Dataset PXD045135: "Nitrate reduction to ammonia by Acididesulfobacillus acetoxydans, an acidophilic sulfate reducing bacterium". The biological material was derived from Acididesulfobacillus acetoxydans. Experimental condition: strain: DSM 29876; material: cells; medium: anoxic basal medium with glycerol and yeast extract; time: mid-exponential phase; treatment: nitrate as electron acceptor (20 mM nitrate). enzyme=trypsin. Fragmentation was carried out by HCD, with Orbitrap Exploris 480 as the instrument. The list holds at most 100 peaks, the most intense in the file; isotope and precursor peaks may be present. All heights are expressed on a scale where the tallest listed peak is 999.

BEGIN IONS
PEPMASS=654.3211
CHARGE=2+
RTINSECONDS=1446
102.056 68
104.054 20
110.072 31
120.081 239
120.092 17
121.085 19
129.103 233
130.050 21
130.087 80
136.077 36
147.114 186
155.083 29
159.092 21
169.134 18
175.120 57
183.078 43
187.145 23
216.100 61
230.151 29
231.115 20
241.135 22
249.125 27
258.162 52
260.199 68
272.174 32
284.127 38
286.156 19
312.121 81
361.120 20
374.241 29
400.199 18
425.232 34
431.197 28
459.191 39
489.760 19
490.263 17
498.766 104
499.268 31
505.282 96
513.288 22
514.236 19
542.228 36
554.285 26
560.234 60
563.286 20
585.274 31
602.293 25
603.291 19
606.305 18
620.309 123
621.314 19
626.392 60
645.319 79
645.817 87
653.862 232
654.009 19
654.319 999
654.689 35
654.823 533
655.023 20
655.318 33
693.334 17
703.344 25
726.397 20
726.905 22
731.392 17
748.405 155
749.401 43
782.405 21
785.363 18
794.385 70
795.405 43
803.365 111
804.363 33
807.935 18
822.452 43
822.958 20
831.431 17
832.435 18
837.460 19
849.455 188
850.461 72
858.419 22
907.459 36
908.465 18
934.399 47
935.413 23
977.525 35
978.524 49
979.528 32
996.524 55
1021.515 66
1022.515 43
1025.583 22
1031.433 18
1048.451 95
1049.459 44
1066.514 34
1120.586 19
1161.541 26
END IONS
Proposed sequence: (pyro)-QAEFTKDMNLK
Est. probability: 99%
Mods: cyclisation to pyroglutamate on the N-terminus
Bonds covered: 9 of 10
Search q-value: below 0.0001
Protein match: Flotillin, C-terminal domain protein (DEACI_0823, A0A8S0WWC2)
Species: Acididesulfobacillus acetoxydans
Observed mass: 1306.628 Da
Order taken from the database: Q1-A2
Fragment ions: 102.056 [imm E], 104.054 [imm M], 120.081 [imm F], 121.085 [imm F 13C], 129.103 [y1-18], 130.087 [y1-17], 147.114 [y1], 155.083 [a2], 183.078 [b2], 230.151 [TK internal], 231.115 [FT-18 internal], 249.125 [FT internal], 260.199 [y2], 284.127 [a3], 312.121 [b3], 361.120 [DMN internal], 374.241 [y3], 425.232 [y7^2], 431.197 [a4], 459.191 [b4], 489.760 [y8-18^2], 490.263 [y8-18^2 13C], 498.766 [y8^2], 499.268 [y8^2 13C], 505.282 [y4], 542.228 [b5-18], 554.285 [y9-18^2], 560.234 [b5], 563.286 [y9^2], 602.293 [y5-18], 603.291 [y5-18 13C], 620.309 [y5], 621.314 [y5 13C], 645.319 [p-18^2], 645.817 [p-17^2], 654.319 [p^2], 654.823 [p^2 13C], 731.392 [y6-17], 748.405 [y6], 785.363 [b7-18], 803.365 [b7], 804.363 [b7 13C], 831.431 [y7-18], 832.435 [y7-17], 849.455 [y7], 850.461 [y7 13C], 934.399 [b8], 978.524 [y8-18], 979.528 [y8-18 13C], 996.524 [y8], 1031.433 [b9-17], 1048.451 [b9], 1049.459 [b9 13C], 1161.541 [b10]
Likely interfering peptide: WVNITSGYNPR (2+), giving 175.120 [y1], 272.174 [y2], 286.156 [b2], 400.199 [b3], 513.288 [b4], 606.305 [y5], 693.334 [y6], 794.385 [y7], 1021.515 [y9], 1120.586 [y10]